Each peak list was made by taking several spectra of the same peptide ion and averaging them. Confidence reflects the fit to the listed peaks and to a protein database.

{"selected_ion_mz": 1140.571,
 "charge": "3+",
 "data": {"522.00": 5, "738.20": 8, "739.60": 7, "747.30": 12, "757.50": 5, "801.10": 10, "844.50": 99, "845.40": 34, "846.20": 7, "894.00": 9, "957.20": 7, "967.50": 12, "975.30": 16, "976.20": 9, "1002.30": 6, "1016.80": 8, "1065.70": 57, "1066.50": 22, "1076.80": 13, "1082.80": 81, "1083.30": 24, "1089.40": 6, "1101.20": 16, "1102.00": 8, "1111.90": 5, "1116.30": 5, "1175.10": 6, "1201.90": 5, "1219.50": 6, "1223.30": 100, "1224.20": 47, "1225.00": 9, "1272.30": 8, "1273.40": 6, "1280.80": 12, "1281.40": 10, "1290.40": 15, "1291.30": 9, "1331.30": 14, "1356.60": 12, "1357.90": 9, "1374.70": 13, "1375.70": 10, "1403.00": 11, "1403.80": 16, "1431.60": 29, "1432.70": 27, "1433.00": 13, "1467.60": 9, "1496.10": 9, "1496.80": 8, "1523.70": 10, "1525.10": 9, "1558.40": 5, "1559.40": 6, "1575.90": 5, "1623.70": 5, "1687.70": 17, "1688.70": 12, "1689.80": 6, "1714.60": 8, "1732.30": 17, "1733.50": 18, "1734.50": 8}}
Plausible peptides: {"SSPTGGAGGSTDPFAPVFVPPHPGISGGLGGALSGASR": "99%"}
Modifications: none
Elemental formula: C150H231N43O49
Intensity explained: 60%
Backbone bonds with an ion: 19 of 37
Marked peaks:
mz,ion
1002.30,y12
1089.40,y13
1356.60,y16
747.30,y17²⁺
1687.70,y19
844.50,y19²⁺
894.00,y20²⁺
967.50,y21²⁺
1065.70,y23²⁺
1101.20,y24²⁺
1175.10,y25²⁺
1223.30,y26²⁺
1280.80,y27²⁺
1331.30,y28²⁺
1374.70,y29²⁺
1403.00,y30²⁺
1431.60,y31²⁺
1467.60,y32²⁺
1496.10,y33²⁺
1082.80,y36³⁺
975.30,b12
1219.50,b14
1290.40,b15
957.20,b12-H2O
1714.60,b19-H2O
1016.80,y22²⁺ or y34³⁺
976.20,b12 13C
1291.30,b15 13C
1688.70,y19 13C

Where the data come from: The sample is from Rattus norvegicus. Precursors were fragmented using CID. Fragments were measured at unit resolution, so match them within 0.5 m/z.